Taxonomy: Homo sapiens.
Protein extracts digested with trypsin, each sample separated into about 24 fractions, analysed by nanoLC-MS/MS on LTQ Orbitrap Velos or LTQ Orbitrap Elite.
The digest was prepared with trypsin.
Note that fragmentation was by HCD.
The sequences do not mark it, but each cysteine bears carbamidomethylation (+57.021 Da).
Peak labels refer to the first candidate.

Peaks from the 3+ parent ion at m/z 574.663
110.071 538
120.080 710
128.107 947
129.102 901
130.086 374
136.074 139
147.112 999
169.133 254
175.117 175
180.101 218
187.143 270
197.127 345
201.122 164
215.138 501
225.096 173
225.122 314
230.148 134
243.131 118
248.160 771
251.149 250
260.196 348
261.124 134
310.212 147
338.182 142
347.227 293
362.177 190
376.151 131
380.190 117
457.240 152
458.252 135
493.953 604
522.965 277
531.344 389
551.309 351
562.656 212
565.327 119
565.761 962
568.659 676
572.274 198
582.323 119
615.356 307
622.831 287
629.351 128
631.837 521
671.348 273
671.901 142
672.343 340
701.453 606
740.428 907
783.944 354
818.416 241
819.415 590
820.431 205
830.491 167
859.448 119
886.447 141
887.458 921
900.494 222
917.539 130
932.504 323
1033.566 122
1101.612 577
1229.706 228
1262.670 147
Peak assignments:
147.112 → y1
128.107 → a1
740.428 → y14++
129.102 → y1-H2O
248.160 → y2
568.659 → precursor-H2O+++
701.453 → y7
493.953 → y14+++
1101.612 → y11
110.071 → imm H
631.837 → b12++
215.138 → a2
531.344 → y5
130.086 → y1-NH3
783.944 → y15++
551.309 → y11++
225.122 → b2-H2O
615.356 → y12++
347.227 → y3
622.831 → b12-H2O++
522.965 → y15+++
251.149 → int HL
1229.706 → y12
900.494 → y9-NH3
362.177 → b3-H2O
225.096 → int SH
830.491 → y8
201.122 → int VT
1262.670 → b12
338.182 → int SHL
671.901 → y13++
230.148 → y2-H2O
243.131 → b2
380.190 → b3
Proposed peptides:
- (+42.01)-LSHLKPSSEGLAIVTK (99%)
Modifications: acetylation on the N-terminus
Chemical formula: C77H132N20O24
Calculated mass: 1720.9723 Da
Intensity explained: 62%
Backbone bonds with an ion: 12 of 15